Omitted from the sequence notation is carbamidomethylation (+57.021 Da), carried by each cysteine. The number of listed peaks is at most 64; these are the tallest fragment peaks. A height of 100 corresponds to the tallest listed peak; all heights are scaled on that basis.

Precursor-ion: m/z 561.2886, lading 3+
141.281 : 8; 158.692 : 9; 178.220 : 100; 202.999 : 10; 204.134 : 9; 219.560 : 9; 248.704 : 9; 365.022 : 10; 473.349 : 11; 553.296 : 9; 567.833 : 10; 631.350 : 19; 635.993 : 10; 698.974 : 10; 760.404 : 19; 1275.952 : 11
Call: ISK(gg)YSQTESQQIR (60%)
Ions assigned:
- y5, 631.35
- y6, 760.40

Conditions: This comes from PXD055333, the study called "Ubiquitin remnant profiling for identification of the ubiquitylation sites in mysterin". Source species: Homo sapiens. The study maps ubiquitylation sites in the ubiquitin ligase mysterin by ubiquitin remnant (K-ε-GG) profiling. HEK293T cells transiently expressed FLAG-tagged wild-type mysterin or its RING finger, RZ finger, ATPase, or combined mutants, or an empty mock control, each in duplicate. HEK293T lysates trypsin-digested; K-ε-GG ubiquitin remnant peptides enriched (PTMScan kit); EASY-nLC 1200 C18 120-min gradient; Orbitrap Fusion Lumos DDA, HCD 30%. Experimental condition: strain: HEK293T; material: cells; extract: K-ε-GG ubiquitin remnant peptide enrichment. Cleaved with trypsin. The spectra come from Orbitrap Fusion Lumos, and fragmentation was by HCD.